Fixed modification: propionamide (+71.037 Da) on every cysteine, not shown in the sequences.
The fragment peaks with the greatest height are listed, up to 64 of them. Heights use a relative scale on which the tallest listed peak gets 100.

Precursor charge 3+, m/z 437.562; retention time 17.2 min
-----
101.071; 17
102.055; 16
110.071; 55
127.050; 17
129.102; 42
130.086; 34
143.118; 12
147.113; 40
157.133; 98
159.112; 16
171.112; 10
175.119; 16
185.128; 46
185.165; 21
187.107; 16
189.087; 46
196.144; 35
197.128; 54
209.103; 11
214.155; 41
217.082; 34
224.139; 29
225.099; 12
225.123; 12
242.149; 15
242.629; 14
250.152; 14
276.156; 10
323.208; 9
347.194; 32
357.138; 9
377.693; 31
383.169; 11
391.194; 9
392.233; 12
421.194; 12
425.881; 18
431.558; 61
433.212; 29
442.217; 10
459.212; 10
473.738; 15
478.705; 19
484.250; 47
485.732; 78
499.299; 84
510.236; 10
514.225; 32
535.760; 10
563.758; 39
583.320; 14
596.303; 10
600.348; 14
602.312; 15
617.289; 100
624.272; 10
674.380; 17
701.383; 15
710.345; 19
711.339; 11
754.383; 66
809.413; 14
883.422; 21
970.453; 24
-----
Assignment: QLVSEGNVHAEK
ID confidence: 99%
PTMs: none; Formula: C55H91N17O20; Theoretical neutral mass: 1309.6626 Da; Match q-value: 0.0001; From protein: Spectrin beta chain (SPTBN2, A0AAA9TLS4); Species: Bos taurus; Neutral mass: 1309.664 Da; Order not shown by the fragments: Q1-L2, G6-N7
Assigned peaks:
-----
101.071; 17 [a(1)]
102.055; 16 [E immonium]
110.071; 55 [H immonium]
127.050; 17 [unknown]
129.102; 42 [y(1)-H2O]
130.086; 34 [y(1)-NH3]
143.118; 12 [unknown]
147.113; 40 [y(1)]
157.133; 98 [unknown]
159.112; 16 [internal VS-CO]
171.112; 10 [unknown]
175.119; 16 [unknown]
185.128; 46 [unknown]
185.165; 21 [unknown]
187.107; 16 [internal VS]
189.087; 46 [internal SE-CO]
196.144; 35 [unknown]
197.128; 54 [unknown]
209.103; 11 [internal HA]
214.155; 41 [a(2)]
217.082; 34 [internal SE]
224.139; 29 [b(2)-H2O]
225.099; 12 [unknown]
225.123; 12 [b(2)-NH3]
242.149; 15 [b(2)]
242.629; 14 [y(4)++]
250.152; 14 [unknown]
276.156; 10 [y(2)]
323.208; 9 [b(3)-H2O]
347.194; 32 [y(3)]
357.138; 9 [unknown]
377.693; 31 [y(7)++]
383.169; 11 [unknown]
391.194; 9 [unknown]
392.233; 12 [unknown]
421.194; 12 [unknown]
425.881; 18 [unknown]
431.558; 61 [p-H2O+++]
433.212; 29 [y(8)-H2O++]
442.217; 10 [y(8)++]
459.212; 10 [unknown]
473.738; 15 [b(9)-H2O++]
478.705; 19 [unknown]
484.250; 47 [y(4)]
485.732; 78 [y(9)++]
499.299; 84 [unknown]
510.236; 10 [unknown]
514.225; 32 [unknown]
535.760; 10 [unknown]
563.758; 39 [unknown]
583.320; 14 [y(5)]
596.303; 10 [b(6)-H2O]
600.348; 14 [unknown]
602.312; 15 [unknown]
617.289; 100 [unknown]
624.272; 10 [unknown]
674.380; 17 [unknown]
701.383; 15 [unknown]
710.345; 19 [b(7)-H2O]
711.339; 11 [b(7)-NH3]
754.383; 66 [y(7)]
809.413; 14 [b(8)-H2O]
883.422; 21 [y(8)]
970.453; 24 [y(9)]
-----

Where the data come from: The sample was obtained from Bos taurus. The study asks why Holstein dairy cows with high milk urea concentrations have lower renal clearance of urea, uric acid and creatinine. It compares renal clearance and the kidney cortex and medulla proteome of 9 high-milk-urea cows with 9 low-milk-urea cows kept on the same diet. Enzyme used for proteolysis: trypsin. These spectra were measured on Q Exactive HF.